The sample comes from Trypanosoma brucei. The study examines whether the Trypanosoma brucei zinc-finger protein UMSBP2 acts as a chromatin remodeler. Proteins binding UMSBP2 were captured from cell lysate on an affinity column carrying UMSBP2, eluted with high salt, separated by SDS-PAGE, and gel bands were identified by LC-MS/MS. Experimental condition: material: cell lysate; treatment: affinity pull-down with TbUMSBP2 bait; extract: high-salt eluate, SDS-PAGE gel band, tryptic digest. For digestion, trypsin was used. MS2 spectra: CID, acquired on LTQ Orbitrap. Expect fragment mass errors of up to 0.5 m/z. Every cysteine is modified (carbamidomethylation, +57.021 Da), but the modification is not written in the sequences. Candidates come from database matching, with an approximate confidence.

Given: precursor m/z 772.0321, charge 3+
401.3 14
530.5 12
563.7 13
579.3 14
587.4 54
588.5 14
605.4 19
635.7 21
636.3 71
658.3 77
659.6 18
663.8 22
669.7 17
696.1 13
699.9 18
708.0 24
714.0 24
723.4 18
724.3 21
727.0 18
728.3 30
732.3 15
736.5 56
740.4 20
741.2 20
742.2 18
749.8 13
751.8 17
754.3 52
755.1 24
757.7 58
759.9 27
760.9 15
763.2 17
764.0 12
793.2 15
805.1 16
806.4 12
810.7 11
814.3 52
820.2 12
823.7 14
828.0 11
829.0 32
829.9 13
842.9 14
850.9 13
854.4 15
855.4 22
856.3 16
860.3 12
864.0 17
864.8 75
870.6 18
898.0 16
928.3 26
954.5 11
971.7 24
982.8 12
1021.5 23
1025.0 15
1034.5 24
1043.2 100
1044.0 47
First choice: TQDDEVGDGTTSVTVLAGELLR with a calcium ion in place of two protons (+37.947 Da) (unlocalised)
Confidence: probable, 90%
Other candidates: none
Protein match: CCT-beta (Tb11.42.0003, Q386W9) | Residues: 89-110 | Observed mass: 2313.074 Da
Annotated peaks:
401.3 14 y3
530.5 12 y4
563.7 13 unknown
579.3 14 b11^2 or y11^2
587.4 54 y5
588.5 14 y5 iso1
605.4 19 unknown
635.7 21 unknown
636.3 71 unknown
658.3 77 y6
659.6 18 unknown
663.8 22 unknown
669.7 17 unknown
696.1 13 unknown
699.9 18 unknown
708.0 24 unknown
714.0 24 unknown
723.4 18 unknown
724.3 21 unknown
727.0 18 unknown
728.3 30 b7-NH3
732.3 15 unknown
736.5 56 unknown
740.4 20 unknown
741.2 20 unknown
742.2 18 unknown
749.8 13 unknown
751.8 17 unknown
754.3 52 unknown
755.1 24 unknown
757.7 58 unknown
759.9 27 unknown
760.9 15 unknown
763.2 17 unknown
764.0 12 unknown
793.2 15 unknown
805.1 16 unknown
806.4 12 unknown
810.7 11 unknown
814.3 52 y16^2
820.2 12 unknown
823.7 14 unknown
828.0 11 unknown
829.0 32 b16^2
829.9 13 unknown
842.9 14 unknown
850.9 13 unknown
854.4 15 unknown
855.4 22 unknown
856.3 16 unknown
860.3 12 unknown
864.0 17 unknown
864.8 75 b17^2
870.6 18 y8
898.0 16 unknown
928.3 26 y18^2
954.5 11 unknown
971.7 24 y9
982.8 12 unknown
1021.5 23 unknown
1025.0 15 unknown
1034.5 24 unknown
1043.2 100 y20^2
1044.0 47 unknown